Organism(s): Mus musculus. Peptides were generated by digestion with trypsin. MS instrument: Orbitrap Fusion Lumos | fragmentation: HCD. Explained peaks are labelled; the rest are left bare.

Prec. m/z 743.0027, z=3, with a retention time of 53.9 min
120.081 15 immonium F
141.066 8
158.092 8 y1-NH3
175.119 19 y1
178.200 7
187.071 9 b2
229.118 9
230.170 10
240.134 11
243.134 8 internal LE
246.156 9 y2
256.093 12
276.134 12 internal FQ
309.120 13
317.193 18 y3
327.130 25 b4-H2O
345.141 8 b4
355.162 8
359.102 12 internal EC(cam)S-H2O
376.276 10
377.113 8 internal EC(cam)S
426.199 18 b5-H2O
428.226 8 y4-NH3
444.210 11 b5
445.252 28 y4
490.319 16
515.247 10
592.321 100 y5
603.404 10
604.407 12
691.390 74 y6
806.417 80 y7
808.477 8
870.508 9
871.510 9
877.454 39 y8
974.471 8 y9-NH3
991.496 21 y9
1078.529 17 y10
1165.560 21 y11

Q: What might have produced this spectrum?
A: ADGTVLEC(cam)SESSNADVFQAAR
ID confidence: 0.99

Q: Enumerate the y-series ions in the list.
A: y1, y2, y3, y4, y5, y6, y7, y8, y9, y10 and y11.

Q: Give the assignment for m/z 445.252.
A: The m/z 445.252 peak is y4, meaning the last 4 residues (QAAR), charge 1+.